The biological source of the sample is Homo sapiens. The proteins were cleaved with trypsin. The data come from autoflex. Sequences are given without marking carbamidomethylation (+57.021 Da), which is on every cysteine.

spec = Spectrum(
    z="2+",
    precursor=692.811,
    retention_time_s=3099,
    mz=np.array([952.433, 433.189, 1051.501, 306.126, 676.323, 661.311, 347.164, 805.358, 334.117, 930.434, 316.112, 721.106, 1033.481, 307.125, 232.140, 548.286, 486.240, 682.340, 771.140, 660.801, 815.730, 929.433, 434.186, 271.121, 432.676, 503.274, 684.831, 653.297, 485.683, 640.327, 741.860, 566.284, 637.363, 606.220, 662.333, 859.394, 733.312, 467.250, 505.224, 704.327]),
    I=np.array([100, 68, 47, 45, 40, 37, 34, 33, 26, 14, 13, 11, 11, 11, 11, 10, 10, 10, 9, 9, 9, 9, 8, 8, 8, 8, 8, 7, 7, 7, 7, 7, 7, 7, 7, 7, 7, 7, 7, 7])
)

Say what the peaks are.
232.14 y2, 306.13 a2, 316.11 b2-18, 334.12 b2, 347.16 y3, 433.19 b3, 505.22 int(VFEE), 676.32 y6, 805.36 y7, 952.43 y8, 1033.48 y9-18, 1051.50 y9

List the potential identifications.
M(+15.99)WVFEETVN(+0.98)GR (0.90) or MW(+15.99)VFEETVN(+0.98)GR (0.10)
The fragments leave the site open.

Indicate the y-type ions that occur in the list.
y2, y3, y6, y7, y8 and y9.